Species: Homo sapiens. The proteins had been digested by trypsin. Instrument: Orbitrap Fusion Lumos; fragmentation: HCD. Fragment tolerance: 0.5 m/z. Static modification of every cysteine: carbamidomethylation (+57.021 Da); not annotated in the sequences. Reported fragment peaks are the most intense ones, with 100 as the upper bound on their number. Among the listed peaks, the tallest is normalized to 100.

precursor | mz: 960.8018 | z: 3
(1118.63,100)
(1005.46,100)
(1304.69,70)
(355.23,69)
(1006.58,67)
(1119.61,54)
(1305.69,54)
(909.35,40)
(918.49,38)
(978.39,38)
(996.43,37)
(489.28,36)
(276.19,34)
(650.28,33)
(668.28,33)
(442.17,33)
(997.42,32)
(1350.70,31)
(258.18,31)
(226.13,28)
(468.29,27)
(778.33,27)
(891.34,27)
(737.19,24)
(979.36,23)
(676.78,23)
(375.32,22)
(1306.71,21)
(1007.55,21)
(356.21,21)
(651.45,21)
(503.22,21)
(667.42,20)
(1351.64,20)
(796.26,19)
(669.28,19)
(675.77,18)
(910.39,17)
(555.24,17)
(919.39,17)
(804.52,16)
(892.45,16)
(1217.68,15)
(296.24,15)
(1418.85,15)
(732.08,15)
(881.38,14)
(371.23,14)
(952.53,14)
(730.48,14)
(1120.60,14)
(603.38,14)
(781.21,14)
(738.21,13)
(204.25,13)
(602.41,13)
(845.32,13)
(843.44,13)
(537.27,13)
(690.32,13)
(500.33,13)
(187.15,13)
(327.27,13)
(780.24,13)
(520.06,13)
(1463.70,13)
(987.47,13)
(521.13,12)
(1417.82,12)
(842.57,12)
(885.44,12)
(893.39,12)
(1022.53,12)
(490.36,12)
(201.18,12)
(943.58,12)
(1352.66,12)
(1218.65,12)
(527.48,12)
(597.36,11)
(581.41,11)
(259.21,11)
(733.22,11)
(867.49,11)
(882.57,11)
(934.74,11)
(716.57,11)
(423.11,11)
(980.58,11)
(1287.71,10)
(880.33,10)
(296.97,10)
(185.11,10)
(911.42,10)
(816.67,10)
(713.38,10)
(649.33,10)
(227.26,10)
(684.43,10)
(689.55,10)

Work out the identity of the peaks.
258.18 y2-H2O | 276.19 y2 | 375.32 y3 | 489.28 y4 | 490.36 y4 isotope | 503.22 b4-H2O or y9++ | 602.41 y5 | 650.28 b5-H2O | 668.28 b5 | 689.55 y6 | 778.33 b6-H2O | 796.26 b6 | 804.52 y7 | 881.38 a7 | 891.34 b7-H2O | 892.45 b7-H2O isotope | 909.35 b7 | 910.39 b7 isotope | 918.49 y8 | 919.39 y8 isotope | 978.39 b8-H2O | 987.47 y9-H2O | 996.43 b8 | 1005.46 y9 | 1006.58 y9 isotope | 1118.63 y10 | 1119.61 y10 isotope | 1217.68 y11 | 1218.65 y11 isotope | 1287.71 y12-NH3 | 1304.69 y12 | 1305.69 y12 isotope | 1350.70 b11 | 1351.64 b11 isotope | 1417.82 y13 | 1463.70 b12

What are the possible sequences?
EEDFM(+15.99)QLSPQELISVISNDSLNVEK
ID confidence: 99%

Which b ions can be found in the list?
b5, b6, b7, b8, b11 and b12.

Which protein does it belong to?
Kelch-like protein 41 (KLHL41, O60662), residues 168 to 192.

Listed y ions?
y2, y3, y4, y5, y6, y7, y8, y9, y10, y11, y12 and y13.